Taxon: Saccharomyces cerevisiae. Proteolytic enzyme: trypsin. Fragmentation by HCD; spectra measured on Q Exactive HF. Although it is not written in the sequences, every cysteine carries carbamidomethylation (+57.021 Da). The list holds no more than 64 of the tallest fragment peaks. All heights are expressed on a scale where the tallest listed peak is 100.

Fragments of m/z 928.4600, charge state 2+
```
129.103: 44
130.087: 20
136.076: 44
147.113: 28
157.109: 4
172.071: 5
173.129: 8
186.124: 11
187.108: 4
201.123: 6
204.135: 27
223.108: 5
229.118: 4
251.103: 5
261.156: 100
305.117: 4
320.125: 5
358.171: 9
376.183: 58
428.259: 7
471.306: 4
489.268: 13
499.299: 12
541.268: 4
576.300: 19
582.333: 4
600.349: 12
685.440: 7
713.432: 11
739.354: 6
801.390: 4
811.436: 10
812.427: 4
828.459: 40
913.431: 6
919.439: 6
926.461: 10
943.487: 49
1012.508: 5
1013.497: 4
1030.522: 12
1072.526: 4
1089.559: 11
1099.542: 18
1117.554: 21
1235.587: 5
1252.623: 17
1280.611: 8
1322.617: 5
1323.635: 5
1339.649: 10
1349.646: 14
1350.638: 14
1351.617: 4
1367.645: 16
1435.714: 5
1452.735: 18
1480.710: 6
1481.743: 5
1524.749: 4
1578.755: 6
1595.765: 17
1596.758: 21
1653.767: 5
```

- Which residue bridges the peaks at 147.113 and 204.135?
  The observed gap, 57.022, agrees with the residue mass of glycine (G), 57.021.

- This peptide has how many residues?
  A total of 18 residues.

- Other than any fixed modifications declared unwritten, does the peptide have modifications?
  No, none to report.

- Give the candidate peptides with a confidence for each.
  1. RGTIATLDDSSYSIDGGK (confident)

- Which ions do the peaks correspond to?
  147.113: y1, 204.135: y2, 261.156: y3, 376.183: y4, 489.268: y5, 576.300: y6, 913.431: y9, 428.259: b4, 499.299: b5, 600.349: b6, 713.432: b7, 828.459: b8, 943.487: b9, 1030.522: b10, 1117.554: b11, 1280.611: b12, 1367.645: b13, 1595.765: b15, 129.103: y1-H2O, 130.087: y1-NH3, 186.124: y2-H2O, 187.108: y2-NH3, 358.171: y4-H2O, 582.333: b6-H2O, 811.436: b8-NH3, 926.461: b9-NH3, 1012.508: b10-H2O, 1013.497: b10-NH3, 1099.542: b11-H2O, 1349.646: b13-H2O, 471.306: a5, 685.440: a7, 1089.559: a11, 1252.623: a12, 1339.649: a13, 173.129: int SI-CO, 201.123: int SI, 223.108: int SY-CO, 229.118: int LD, 251.103: int SY, 136.076: Imm-Y, 1350.638: b13-H2O M+1, 1596.758: b15 M+1

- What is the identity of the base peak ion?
  Ion y3 is the peak at m/z 261.156: the last 3 residues (GGK), charge 1+.